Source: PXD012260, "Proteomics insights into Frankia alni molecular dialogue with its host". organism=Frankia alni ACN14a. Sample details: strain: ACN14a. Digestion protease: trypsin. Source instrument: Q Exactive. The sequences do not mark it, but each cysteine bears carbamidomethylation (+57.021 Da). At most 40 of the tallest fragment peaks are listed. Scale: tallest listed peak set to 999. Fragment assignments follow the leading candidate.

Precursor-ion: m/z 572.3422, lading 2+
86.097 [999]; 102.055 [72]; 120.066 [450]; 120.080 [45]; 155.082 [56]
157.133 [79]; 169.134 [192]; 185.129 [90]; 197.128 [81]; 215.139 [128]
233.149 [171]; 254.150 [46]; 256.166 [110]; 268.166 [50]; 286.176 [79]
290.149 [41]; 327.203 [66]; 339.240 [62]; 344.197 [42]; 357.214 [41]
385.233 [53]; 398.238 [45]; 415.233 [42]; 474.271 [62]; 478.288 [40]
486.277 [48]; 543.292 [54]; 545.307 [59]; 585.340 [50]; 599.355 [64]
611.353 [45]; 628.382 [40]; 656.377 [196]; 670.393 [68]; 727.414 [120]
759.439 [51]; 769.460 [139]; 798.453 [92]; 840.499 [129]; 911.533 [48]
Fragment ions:
120.066 y1
233.149 y2
268.166 b3
585.340 b6
656.377 b7
769.460 b8
840.499 b9
911.533 b10
102.055 y1-H2O
215.139 y2-H2O
286.176 y3-H2O
357.214 y4-H2O
759.439 y8-H2O
628.382 a7
155.082 internal GP
157.133 internal AL-CO
169.134 internal PV-CO
185.129 internal AL
197.128 internal PV
254.150 internal GPV
256.166 internal AAL
290.149 internal FAA
327.203 internal AALA
344.197 internal PVF
415.233 internal PVFA
599.355 internal PVFAAL
86.097 Imm-L/I
120.080 Imm-F
Best candidate: LGPVFAALAALT
ID confidence: 0.99
Modified residues: none; Elemental formula: C55H90N12O14; Calculated mass: 1142.6699 Da; Precursor mass error: -0.1 ppm; Share of listed intensity explained: 83%; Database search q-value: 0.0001; Protein: Adenylosuccinate lyase (purB, Q0RB98); Residues: 424-435; Organism: Frankia alni; Order not fixed by the main ion series: L1-P3, V4-A6